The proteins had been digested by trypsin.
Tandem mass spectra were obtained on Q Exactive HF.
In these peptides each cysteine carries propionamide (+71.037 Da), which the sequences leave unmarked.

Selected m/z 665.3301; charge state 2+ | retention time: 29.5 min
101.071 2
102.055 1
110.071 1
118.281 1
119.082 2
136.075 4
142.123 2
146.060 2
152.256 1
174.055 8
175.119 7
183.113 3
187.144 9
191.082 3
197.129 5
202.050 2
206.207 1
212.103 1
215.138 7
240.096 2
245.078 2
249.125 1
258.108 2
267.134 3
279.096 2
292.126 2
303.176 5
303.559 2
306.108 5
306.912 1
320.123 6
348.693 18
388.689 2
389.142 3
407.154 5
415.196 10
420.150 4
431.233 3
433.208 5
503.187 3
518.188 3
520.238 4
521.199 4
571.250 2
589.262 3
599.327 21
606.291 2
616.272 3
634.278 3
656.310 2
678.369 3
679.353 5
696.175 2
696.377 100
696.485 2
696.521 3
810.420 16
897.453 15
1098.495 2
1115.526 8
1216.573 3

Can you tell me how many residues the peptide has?
Residues: 12.

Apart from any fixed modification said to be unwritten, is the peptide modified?
Yes, specifically dioxidation on W3.

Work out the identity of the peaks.
immonium Q	101.071
y1	175.119
a2	187.144
b2-H2O	197.129
int. NP	212.103
b2	215.138
y3	303.176
int. W[+31.9898]S	306.108
int. TW[+31.9898]	320.123
y7^2+	348.693
int. TW[+31.9898]S-H2O	389.142
int. TW[+31.9898]S	407.154
b3-H2O	415.196
int. W[+31.9898]SN	420.150
y4	431.233
b3	433.208
b4	520.238
int. TW[+31.9898]SN	521.199
y6	599.327
a5	606.291
b5-H2O	616.272
b5	634.278
y7-NH3	679.353
y7	696.377
y8	810.420
y9	897.453
y10-NH3	1098.495
y10	1115.526
y11	1216.573

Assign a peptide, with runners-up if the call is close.
ITW[+31.9898]SNPPAQGAR
Match probability: 0.90

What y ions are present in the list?
y1, y3, y4, y6, y7, y8, y9, y10 and y11.

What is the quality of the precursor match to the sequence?
A theoretical m/z of 665.3309 puts the error at -1.3 ppm.

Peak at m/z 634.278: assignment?
m/z 634.278 is identified as b5, representing the first 5 residues (ITWSN), charge 1+.

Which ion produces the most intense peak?
You are looking at y7 at m/z 696.377, which corresponds to the last 7 residues (PPAQGAR), charge 1+.